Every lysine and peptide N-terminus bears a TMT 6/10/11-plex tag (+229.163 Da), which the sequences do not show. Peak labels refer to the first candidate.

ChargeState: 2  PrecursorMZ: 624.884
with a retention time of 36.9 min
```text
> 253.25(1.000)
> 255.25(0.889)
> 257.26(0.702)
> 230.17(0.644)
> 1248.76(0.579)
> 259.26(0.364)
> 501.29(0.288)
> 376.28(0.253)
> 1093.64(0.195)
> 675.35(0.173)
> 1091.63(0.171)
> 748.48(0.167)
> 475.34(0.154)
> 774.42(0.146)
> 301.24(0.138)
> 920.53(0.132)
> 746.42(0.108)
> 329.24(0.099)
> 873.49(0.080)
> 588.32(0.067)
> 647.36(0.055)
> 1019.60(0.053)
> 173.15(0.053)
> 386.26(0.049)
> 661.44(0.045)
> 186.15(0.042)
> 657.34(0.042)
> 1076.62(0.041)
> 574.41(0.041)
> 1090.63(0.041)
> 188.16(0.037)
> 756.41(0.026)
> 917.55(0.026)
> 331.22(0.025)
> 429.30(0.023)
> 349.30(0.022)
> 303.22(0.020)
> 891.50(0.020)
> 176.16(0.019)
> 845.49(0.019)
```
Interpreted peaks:
m/z 376.28: y1 +K
m/z 475.34: y2 +V
m/z 574.41: y3 +V
m/z 661.44: y4 +S
m/z 748.48: y5 +S
m/z 920.53: y7 +GD
m/z 329.24: b1 +V
m/z 386.26: b2 +G
m/z 501.29: b3 +D
m/z 588.32: b4 +S
m/z 675.35: b5 +S
m/z 774.42: b6 +V
m/z 873.49: b7 +V
m/z 845.49: y6-18
m/z 657.34: b5-18
m/z 756.41: b6-18
m/z 301.24: a1
m/z 647.36: a5
m/z 746.42: a6
m/z 1248.76: precursor
m/z 230.17: intact tag
Match: VGDSSVVK
Conf.: 0.99
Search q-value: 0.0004; Protein's organism: Pisum sativum; Order not fixed by the main ion series: none

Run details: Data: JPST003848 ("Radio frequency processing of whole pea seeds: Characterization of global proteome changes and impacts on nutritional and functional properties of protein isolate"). The sample under study is from Lathyrus oleraceus subsp. oleraceus. The peptides result from digestion with trypsin. These spectra were measured on Q Exactive.